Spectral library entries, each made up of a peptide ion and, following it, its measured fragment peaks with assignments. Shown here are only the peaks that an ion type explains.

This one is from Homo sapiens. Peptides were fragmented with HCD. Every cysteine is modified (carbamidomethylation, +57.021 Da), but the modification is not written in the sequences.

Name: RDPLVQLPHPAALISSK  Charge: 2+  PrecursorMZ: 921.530
101.071:0.08 <imm Q>
110.071:0.35 <imm H>
129.102:0.47 <y1-H2O>
130.087:0.10 <y1-NH3>
141.102:0.08 <int. PA-CO>
147.112:0.41 <y1>
169.097:0.06 <int. PA>
185.092:0.06 <int. DP-CO>
200.139:0.22 <int. VQ-CO>
201.122:0.06 <int. IS>
213.086:0.09 <int. DP>
228.134:0.19 <int. VQ>
240.134:0.21 <int. PAA>
272.135:0.86 <b2>
321.178:0.32 <y3>
353.218:0.22 <int. PAAL>
434.259:0.23 <y4>
466.303:0.07 <int. PAALI>
474.242:0.06 <int. PHPAA>
528.800:0.28 <b9^2>
547.345:0.19 <y5>
612.844:0.35 <b11^2>
613.347:0.41 <b11^2 iso1>
618.385:0.08 <y6>
639.847:0.06 <b12-NH3^2>
648.362:1.00 <b12^2>
704.906:0.87 <b13^2>
709.391:0.17 <b6>
761.447:0.64 <b14^2>
786.470:0.54 <y8>
794.484:0.20 <a7>
795.964:0.15 <b15-H2O^2>
804.968:0.09 <b15^2>
822.484:0.42 <b7>
1020.580:0.30 <y10>
1056.595:0.81 <b9>
1408.820:0.07 <b13>
1570.918:0.15 <y15>
1571.913:0.22 <y15 iso1>
P(correct): 0.99